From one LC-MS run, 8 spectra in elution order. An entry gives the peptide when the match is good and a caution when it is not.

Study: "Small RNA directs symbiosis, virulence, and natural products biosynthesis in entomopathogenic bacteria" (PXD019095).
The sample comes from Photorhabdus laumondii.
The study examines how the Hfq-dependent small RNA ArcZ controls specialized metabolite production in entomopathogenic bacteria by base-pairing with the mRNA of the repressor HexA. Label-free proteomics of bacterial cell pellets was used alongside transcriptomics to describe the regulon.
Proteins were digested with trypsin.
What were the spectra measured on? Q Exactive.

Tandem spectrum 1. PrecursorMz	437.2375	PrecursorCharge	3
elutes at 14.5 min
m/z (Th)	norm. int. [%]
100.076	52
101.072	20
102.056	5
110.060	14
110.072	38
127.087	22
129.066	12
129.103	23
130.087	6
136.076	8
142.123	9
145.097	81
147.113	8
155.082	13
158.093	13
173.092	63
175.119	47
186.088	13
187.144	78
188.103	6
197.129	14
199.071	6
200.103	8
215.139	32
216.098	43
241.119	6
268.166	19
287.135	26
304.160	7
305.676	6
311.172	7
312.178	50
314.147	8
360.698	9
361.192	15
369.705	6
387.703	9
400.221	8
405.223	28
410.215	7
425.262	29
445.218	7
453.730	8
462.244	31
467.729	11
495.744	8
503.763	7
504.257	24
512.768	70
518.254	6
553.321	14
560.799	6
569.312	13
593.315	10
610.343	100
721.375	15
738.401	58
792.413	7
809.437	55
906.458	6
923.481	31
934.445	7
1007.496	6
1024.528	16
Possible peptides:
1. ATITNAQGQIHR, very strong, 99%
Interpreted peaks:
101.072,Imm-Q
110.072,Imm-H
145.097,a2
155.082,b2-H2O
158.093,y1-NH3
173.092,b2
175.119,y1
186.088,internal NA
187.144,internal TI-CO
188.103,internal TN-CO
197.129,internal TI-H2O
200.103,internal AQ
215.139,internal TI
216.098,internal TN
268.166,b3-H2O
287.135,internal TNA
305.676,y5^2
312.178,y2
314.147,internal NAQ
361.192,y6-NH3^2
369.705,y6^2
400.221,internal ITNA
405.223,y7^2
425.262,y3
453.730,y8-NH3^2
462.244,y8^2
503.763,y9-H2O^2
504.257,y9-NH3^2
512.768,y9^2
553.321,y4
560.799,y10-NH3^2
569.312,y10^2
593.315,y5-NH3
610.343,y5
721.375,y6-NH3
738.401,y6
792.413,y7-NH3
809.437,y7
906.458,y8-NH3
923.481,y8
1007.496,y9-NH3
1024.528,y9

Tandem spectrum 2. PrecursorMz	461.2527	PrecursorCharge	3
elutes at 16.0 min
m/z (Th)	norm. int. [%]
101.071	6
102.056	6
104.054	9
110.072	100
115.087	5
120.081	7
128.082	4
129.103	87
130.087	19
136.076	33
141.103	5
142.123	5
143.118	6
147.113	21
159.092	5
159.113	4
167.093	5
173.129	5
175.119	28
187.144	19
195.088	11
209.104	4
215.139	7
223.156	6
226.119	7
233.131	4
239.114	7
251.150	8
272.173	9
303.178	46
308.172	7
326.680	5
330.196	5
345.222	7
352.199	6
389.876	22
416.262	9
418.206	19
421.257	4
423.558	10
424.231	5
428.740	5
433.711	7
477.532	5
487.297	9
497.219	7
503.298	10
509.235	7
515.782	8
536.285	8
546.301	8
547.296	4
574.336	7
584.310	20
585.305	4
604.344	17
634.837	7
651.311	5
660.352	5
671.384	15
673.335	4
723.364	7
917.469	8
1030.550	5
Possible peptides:
1. LTHLEEIKN(deam)QR, very strong, 98%
Interpreted peaks:
101.071,Imm-Q
102.056,Imm-E
110.072,Imm-H
175.119,y1
187.144,a2
215.139,b2
223.156,internal HL-CO
239.114,internal TH
251.150,internal HL
303.178,y2
330.196,y5^2
352.199,b3
389.876,y9^3
418.206,y3
423.558,y10^3
509.235,internal HLEE
515.782,y8^2
546.301,y4
547.296,y4 isotope
584.310,y9^2
634.837,y10^2
723.364,b6
917.469,y7
1030.550,y8

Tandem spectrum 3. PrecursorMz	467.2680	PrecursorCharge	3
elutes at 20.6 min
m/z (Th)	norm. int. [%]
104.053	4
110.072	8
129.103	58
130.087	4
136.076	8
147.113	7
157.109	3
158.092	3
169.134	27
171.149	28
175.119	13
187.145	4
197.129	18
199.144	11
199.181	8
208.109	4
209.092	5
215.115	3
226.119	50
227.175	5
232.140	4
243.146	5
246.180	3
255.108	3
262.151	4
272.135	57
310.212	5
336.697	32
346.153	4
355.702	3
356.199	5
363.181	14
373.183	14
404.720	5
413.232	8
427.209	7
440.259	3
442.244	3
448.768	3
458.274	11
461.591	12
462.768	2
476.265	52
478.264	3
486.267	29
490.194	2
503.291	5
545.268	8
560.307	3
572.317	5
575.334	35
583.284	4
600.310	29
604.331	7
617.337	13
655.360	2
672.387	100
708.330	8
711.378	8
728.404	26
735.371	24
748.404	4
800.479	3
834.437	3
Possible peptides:
1. RN(deam)TLNKPVIMGR, very strong, 99%
Interpreted peaks:
104.053,Imm-M
157.109,y1-H2O
158.092,y1-NH3
169.134,internal PV-CO
175.119,y1
197.129,internal PV
215.115,y2-NH3
232.140,y2
243.146,internal NK
255.108,b2-NH3
272.135,b2
310.212,internal PVI
336.697,y6^2
346.153,y3-NH3
355.702,b6-H2O^2
363.181,y3
373.183,b3
404.720,b7-NH3^2
413.232,b7^2
458.274,a4
461.591,p-NH3^3
462.768,b8^2
476.265,y4
486.267,b4
572.317,a5
575.334,y5
583.284,b5-NH3
600.310,b5
604.331,b11-H2O^2
655.360,y6-NH3
672.387,y6
711.378,b6-NH3
728.404,b6
800.479,y7

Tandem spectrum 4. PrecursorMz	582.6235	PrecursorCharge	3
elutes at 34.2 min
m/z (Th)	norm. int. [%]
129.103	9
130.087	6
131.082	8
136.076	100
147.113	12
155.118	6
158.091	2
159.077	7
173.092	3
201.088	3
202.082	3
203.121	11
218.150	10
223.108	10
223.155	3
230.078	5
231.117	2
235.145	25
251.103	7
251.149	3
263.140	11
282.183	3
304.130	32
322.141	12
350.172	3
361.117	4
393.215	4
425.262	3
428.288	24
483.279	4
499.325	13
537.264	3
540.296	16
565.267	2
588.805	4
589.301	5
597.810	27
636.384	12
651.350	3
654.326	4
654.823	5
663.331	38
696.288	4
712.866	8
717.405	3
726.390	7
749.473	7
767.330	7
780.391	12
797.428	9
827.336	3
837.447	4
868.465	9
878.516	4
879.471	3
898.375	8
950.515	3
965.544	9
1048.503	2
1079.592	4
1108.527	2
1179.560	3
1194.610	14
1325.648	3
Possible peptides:
1. ASYVMN(deam)NSELHAPLAK, strong, 95%
Interpreted peaks:
129.103,y1-H2O
130.087,y1-NH3
131.082,a2
136.076,Imm-Y
147.113,y1
159.077,b2
202.082,internal NS
203.121,internal VM-CO
218.150,y2
223.108,internal SY-CO
223.155,internal LH-CO
230.078,internal N(deam)N
231.117,internal VM
235.145,internal YV-CO
251.103,internal SY
251.149,internal LH
263.140,internal YV
282.183,internal APL
304.130,b3-H2O
322.141,b3
350.172,internal SYV
361.117,internal MN(deam)N
428.288,y4
483.279,y9^2
499.325,y5
540.296,y10^2
588.805,y11-H2O^2
589.301,y11-NH3^2
597.810,y11^2
636.384,y6
654.326,y12-H2O^2
654.823,y12-NH3^2
663.331,y12^2
712.866,y13^2
749.473,y7
878.516,y8
965.544,y9
1079.592,y10
1194.610,y11
1325.648,y12

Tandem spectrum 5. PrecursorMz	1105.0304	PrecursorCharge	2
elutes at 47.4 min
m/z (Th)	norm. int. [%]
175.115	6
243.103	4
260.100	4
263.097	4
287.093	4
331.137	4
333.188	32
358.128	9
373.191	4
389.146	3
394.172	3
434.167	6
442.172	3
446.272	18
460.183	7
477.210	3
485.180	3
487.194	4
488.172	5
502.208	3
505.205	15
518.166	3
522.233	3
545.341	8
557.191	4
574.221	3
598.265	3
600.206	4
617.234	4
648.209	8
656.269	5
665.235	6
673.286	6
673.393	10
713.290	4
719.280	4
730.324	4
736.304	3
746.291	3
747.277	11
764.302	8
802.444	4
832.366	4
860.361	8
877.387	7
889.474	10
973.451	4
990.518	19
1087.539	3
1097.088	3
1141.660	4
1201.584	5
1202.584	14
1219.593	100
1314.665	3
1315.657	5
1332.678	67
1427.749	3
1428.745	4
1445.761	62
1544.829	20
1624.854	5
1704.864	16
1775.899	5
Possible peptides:
1. FDGNAC(cam)VLLNN(deam)TSEQVIGTR, moderate, 75%
2. FDGNAC(cam)VLLN(deam)NTSEQVIGTR, very weak, 25%
Interpreted peaks (top candidate):
333.188,y3
373.191,internal C(cam)VL
434.167,b4
446.272,y4
477.210,a5
487.194,b5-H2O
505.205,b5
545.341,y5
648.209,b6-NH3
665.235,b6
736.304,a7
746.291,b7-H2O
747.277,b7-NH3
764.302,b7
802.444,y7
860.361,b8-NH3
877.387,b8
889.474,y8
973.451,b9-NH3
990.518,y9
1087.539,y10-H2O
1201.584,y11-H2O
1219.593,y11
1314.665,y12-H2O
1315.657,y12-NH3
1332.678,y12
1427.749,y13-H2O
1428.745,y13-NH3
1445.761,y13
1544.829,y14
1704.864,y15
1775.899,y16

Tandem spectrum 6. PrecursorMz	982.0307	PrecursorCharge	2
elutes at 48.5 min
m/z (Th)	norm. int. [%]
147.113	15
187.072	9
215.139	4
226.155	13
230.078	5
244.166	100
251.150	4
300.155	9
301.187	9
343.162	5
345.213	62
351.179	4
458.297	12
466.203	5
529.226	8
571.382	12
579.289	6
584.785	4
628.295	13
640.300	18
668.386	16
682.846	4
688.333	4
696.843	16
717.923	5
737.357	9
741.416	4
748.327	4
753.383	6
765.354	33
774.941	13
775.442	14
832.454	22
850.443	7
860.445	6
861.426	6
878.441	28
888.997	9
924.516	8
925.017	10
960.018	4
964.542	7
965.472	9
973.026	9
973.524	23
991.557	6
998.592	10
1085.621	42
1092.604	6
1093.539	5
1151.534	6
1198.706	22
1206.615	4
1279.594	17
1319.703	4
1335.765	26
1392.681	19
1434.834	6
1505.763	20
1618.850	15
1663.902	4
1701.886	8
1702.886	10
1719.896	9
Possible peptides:
1. DALN(deam)NVHISGEQILITPK, moderate, 70%
2. DALNN(deam)VHISGEQILITPK, very weak, 30%
Interpreted peaks (top candidate):
147.113,y1
187.072,b2
215.139,internal IT
226.155,y2-H2O
230.078,internal N(deam)N
244.166,y2
251.150,internal HI
300.155,b3
343.162,internal LN(deam)N
345.213,y3
351.179,internal NVH
458.297,y4
466.203,internal N(deam)NVH
529.226,b5
571.382,y5
628.295,b6
640.300,b12^2
668.386,y12^2
688.333,b13-NH3^2
696.843,b13^2
717.923,y13^2
737.357,a7
748.327,b7-NH3
753.383,b14^2
765.354,b7
774.941,y14^2
775.442,y14^2 isotope
832.454,y15^2
850.443,a8
860.445,b16^2
878.441,b8
888.997,y16^2
924.516,y17^2
925.017,y17^2 isotope
965.472,b9
973.026,p-H2O^2
973.524,p-NH3^2
998.592,y9
1085.621,y10
1151.534,b11
1198.706,y11
1279.594,b12
1335.765,y12
1392.681,b13
1434.834,y13
1505.763,b14
1618.850,b15
1663.902,y15
1701.886,b16-H2O
1702.886,b16-H2O isotope
1719.896,b16

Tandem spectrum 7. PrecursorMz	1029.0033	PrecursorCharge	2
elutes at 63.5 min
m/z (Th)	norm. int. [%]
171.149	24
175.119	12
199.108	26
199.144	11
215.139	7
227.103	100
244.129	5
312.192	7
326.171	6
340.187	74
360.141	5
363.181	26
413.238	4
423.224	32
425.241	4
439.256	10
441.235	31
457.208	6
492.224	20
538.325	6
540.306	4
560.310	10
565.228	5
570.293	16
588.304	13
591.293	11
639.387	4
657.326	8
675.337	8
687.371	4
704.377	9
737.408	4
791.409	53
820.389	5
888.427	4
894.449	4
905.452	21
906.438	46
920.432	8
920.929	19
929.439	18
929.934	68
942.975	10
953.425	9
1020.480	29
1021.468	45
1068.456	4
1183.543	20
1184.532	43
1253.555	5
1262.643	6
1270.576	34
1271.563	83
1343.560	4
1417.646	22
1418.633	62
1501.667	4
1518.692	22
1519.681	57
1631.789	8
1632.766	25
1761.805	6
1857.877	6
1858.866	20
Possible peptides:
1. VVPELTFSYDN(deam)SLVEGMR, very strong, 98%
Interpreted peaks:
171.149,a2
175.119,y1
199.108,internal PE-CO
199.144,b2
215.139,internal LT
227.103,internal PE
326.171,internal VPE
340.187,internal PEL
363.181,y3
425.241,b4
439.256,internal VPEL
441.235,internal PELT
492.224,y4
538.325,b5
588.304,internal PELTF
591.293,y5
675.337,internal PELTFS
704.377,y6
791.409,y7
888.427,y8-H2O
906.438,y8
920.929,y16-H2O^2
929.934,y16^2
1020.480,p-NH3^2
1021.468,y9
1184.532,y10
1253.555,y11-H2O
1271.563,y11
1418.633,y12
1501.667,y13-H2O
1519.681,y13
1632.766,y14
1761.805,y15
1858.866,y16

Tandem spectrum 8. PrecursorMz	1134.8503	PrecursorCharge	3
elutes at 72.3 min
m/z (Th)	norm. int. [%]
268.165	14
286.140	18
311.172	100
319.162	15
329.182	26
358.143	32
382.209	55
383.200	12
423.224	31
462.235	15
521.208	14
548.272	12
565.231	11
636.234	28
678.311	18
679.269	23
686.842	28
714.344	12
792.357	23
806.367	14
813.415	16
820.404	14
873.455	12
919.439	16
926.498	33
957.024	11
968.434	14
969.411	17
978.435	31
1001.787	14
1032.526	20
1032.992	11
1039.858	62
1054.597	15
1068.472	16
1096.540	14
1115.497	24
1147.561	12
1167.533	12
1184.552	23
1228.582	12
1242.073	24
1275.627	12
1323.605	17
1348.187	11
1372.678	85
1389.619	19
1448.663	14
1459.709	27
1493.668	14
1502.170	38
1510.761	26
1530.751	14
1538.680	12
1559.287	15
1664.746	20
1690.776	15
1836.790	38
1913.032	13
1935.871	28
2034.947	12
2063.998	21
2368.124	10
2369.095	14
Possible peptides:
1. NLTAPEMYN(deam)GYLVVGDSEGYLHWLNMDDGK, very strong, 98%
Interpreted peaks:
311.172,b3-H2O
319.162,y3
329.182,b3
358.143,internal PEM
382.209,b4-H2O
521.208,internal PEMY
565.231,y5
636.234,internal PEMYN(deam)
679.269,y6
792.357,y7
968.434,y17^2
978.435,y8
1115.497,y9
1184.552,y21^2
1228.582,y10
1242.073,y22^2
1323.605,y23^2
1448.663,y12
1493.668,y26-NH3^2
1502.170,y26^2
1664.746,y14
1836.790,y16
1935.871,y17
2034.947,y18
2368.124,y21
2369.095,y21 isotope